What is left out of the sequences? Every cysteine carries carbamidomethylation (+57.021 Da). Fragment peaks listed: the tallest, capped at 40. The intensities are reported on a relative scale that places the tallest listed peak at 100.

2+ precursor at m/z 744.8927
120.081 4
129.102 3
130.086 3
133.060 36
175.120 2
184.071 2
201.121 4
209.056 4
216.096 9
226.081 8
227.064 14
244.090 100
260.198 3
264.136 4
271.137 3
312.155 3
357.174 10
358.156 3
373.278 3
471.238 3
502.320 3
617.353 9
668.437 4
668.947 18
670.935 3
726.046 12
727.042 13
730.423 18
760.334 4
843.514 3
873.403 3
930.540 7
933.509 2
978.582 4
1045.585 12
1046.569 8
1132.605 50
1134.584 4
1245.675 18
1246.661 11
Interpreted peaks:
260.198 → y2 +LK
373.278 → y3 +I
502.320 → y4 +E
617.353 → y5 +D
730.423 → y6 +L
843.514 → y7 +I
930.540 → y8 +S
1045.585 → y9 +D
1132.605 → y10 +S
1245.675 → y11 +I
244.090 → b2 +DQ
357.174 → b3 +I
129.102 → y1-H2O
130.086 → y1-NH3
226.081 → b2-H2O
227.064 → b2-NH3
216.096 → a2
201.121 → internal-IS
358.156 → internal-LDE
471.238 → internal-ILDE
Sequence: DQISDSILDEILK (prob. 99%)
Chemical formula: C64H109N15O25
Precursor mass error: -0.7 ppm
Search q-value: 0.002
Source protein: S-adenosylmethionine synthase (metK, P54419)
Position in protein: 23-35
Precursor neutral mass: 1487.771 Da
Termini: one end was not made by the enzyme

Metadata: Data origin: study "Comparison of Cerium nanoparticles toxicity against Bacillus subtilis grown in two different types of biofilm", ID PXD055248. Organism: Bacillus subtilis. Cell pellets lysed in urea/CTAB buffer, proteins embedded in photopolymerised polyacrylamide plugs, reduced, alkylated, in-gel trypsin digestion; nanoLC C18 (nanoACQUITY) coupled to Q Exactive Plus, positive mode, top-10 data-dependent HCD. Sample conditions: strain: NCIB3610. Proteolytic enzyme: trypsin.